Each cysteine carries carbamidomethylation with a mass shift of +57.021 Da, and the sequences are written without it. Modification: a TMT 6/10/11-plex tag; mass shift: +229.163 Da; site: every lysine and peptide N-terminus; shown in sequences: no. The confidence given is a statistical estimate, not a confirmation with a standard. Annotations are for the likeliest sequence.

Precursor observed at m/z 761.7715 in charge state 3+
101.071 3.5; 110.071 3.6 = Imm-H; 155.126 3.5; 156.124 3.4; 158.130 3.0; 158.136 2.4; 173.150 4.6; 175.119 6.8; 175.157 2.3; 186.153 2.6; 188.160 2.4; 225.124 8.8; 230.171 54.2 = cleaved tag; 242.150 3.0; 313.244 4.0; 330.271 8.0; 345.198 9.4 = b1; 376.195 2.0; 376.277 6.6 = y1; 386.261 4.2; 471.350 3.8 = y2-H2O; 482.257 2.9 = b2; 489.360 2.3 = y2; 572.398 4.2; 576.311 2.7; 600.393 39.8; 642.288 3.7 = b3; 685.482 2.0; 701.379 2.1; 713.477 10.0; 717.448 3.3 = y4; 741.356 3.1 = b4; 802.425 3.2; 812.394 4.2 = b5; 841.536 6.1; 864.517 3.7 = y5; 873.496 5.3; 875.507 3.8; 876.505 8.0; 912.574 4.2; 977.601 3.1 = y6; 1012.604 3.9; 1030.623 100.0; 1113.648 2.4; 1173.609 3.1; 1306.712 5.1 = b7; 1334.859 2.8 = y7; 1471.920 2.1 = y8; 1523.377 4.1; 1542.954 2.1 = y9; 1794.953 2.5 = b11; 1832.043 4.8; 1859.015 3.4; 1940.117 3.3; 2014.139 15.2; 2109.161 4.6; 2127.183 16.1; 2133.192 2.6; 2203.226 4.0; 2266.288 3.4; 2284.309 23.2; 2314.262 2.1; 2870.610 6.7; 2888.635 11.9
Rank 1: DHCVAHKLFNNLK
Reliability: highly likely
Mods: only the fixed ones
Chemical formula: C94[13C]12H170N25[15N]3O25S
Theoretical neutral mass: 2282.2926 Da
Precursor error: +0.0 ppm
Share of listed intensity explained: 24%
Bonds covered: 11 of 12
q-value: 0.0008
Precursor neutral mass: 2282.293 Da

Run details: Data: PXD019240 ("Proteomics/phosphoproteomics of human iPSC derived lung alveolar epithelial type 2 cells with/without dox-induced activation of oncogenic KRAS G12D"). Source organism: Homo sapiens. The enzyme used for digestion was trypsin. Run on Q Exactive HF-X. Fragment m/z values are singly charged equivalents where a charge could be assigned, and as recorded otherwise.